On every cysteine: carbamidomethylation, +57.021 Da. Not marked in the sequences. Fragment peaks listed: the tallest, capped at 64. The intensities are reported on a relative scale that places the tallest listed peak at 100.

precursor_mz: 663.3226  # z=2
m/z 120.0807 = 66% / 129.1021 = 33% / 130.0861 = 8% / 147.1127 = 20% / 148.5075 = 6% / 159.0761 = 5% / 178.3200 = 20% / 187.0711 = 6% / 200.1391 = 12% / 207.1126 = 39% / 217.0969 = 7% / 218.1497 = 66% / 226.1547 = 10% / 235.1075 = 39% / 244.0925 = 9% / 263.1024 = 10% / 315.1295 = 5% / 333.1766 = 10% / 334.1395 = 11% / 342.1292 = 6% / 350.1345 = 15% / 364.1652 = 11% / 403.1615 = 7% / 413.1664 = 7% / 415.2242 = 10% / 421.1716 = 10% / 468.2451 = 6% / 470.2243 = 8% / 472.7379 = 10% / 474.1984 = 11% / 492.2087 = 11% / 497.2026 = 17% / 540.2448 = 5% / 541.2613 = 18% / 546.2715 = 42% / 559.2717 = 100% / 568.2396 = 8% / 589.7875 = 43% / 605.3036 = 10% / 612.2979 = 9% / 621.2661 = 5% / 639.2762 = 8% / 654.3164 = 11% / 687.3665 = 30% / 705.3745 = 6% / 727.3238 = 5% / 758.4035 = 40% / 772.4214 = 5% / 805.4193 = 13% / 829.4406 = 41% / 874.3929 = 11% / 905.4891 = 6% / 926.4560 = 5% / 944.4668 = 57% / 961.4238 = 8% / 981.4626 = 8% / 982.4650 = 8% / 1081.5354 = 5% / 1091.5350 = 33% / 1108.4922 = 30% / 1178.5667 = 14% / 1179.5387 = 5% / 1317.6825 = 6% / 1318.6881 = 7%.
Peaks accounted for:
y1 +K 147.11
y2 +A 218.15
y3 +D 333.18
y5 +PE 559.27
y6 +K 687.37
y7 +A 758.40
y8 +A 829.44
y8^2+ 415.22
y9 +D 944.47
y9^2+ 472.74
y10 +F 1091.54
y10^2+ 546.27
y11 +S 1178.57
y11^2+ 589.79
b2 +FS 235.11
b4 +FD 497.20
b5 +A 568.24
b6 +A 639.28
b10 1108.49
b11 +A 1179.54
y1-H2O 129.10
y1-NH3 130.09
y2-H2O 200.14
y5-H2O 541.26
y9-H2O 926.46
b2-H2O 217.10
b3-H2O 364.17
b6-H2O 621.27
a2 207.11
parent-H2O^2+ 654.32
int. KP 226.15
int. FD 263.10
int. FDA 334.14
int. PED 342.13
int. SFD 350.13
int. PEDA 413.17
int. SFDA 421.17
int. KPED 470.22
immonium F 120.08
Candidate sequences:
* FSFDAAKPEDAK (confidence 0.99)
Chemical formula: C60H88N14O20; Calculated mass: 1324.6299 Da; Precursor mass error: +0.5 ppm; Bonds covered: 10 of 11; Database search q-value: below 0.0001; Observed mass: 1324.631 Da; Residues the ladder does not order: P8-E9
Apparently also in the isolation window: ADGAQPKPTDVVTVHYTGK, 3+, precursor 662.01. Ions: b2 187.07, b3 244.09, b4 315.13, y4 468.25, b6 540.24, y5 605.30, y7 805.42, b10 981.46

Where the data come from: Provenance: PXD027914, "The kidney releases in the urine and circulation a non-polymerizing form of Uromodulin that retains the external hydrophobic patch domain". The sample: organism: Homo sapiens; method: Orbitrap Fusion Lumos, trypsin digest, EThcD. Peptides were produced with trypsin as the protease. Fragmentation type: HCD.